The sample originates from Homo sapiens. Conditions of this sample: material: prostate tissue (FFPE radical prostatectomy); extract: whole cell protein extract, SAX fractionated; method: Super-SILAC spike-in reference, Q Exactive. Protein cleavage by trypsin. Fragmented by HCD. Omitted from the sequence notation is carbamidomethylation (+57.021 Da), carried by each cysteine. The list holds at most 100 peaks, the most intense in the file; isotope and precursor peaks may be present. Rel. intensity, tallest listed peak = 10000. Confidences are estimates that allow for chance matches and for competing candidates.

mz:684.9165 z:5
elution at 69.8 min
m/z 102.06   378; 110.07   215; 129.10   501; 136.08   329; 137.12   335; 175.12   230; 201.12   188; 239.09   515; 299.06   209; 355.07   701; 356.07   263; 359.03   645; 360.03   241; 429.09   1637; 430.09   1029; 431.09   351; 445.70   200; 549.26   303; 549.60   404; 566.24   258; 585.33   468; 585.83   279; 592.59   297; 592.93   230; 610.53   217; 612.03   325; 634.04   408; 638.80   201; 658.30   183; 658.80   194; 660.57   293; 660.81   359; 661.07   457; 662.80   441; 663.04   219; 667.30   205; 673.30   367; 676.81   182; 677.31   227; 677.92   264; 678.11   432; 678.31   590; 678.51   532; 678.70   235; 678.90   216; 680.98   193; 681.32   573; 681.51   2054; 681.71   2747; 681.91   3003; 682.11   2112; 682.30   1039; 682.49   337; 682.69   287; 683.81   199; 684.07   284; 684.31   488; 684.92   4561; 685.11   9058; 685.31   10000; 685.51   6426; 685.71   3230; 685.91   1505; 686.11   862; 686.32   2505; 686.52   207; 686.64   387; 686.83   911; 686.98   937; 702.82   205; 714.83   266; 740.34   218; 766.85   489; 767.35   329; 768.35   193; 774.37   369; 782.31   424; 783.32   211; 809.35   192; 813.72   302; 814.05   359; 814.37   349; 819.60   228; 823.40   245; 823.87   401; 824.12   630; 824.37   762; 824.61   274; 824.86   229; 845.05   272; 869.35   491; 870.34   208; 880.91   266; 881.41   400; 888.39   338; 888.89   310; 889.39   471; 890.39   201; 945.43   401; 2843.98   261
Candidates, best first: {"KTDRGTDDSPKDSQEDLQERHLSSEEMMR": 0.99}
PTMs: none; Calculated mass: 3419.5318 Da; Neutral mass: 3419.546 Da; Order not shown by the fragments: K1-D7, S9-D12, E19-H21, S24-E25, E26-M28
Peaks accounted for: y_1 at 175.12, y_4 at 566.24, y_6 at 782.31, y_7 at 869.35, y_11^2+ at 702.82, y_12^2+ at 766.85, y_13^2+ at 823.40, y_13^3+ at 549.26, y_14^2+ at 880.91, y_15^2+ at 945.43, y_16^3+ at 673.30, b_7 at 774.37, b_8 at 889.39, b_12^2+ at 658.80, b_16^2+ at 888.39, b_16^3+ at 592.59, b_21^3+ at 813.72, y_13-18^2+ at 814.37, prec-18^5+ at 681.32, prec-17^5+ at 681.51, prec^5+ at 684.92, internal PKDSQE at 685.31, imm E at 102.06, imm H at 110.07, y_13^3+ iso1 at 549.60, b_16^3+ iso1 at 592.93, prec-17^5+ iso1 at 681.71, prec-17^5+ iso2 at 681.91, prec-17^5+ iso3 at 682.11, prec^5+ iso1 at 685.11, y_12^2+ iso1 at 767.35, y_6 iso1 at 783.32, b_21^3+ iso1 at 814.05, y_14^2+ iso1 at 881.41, b_16^2+ iso1 at 888.89, b_8 iso1 at 890.39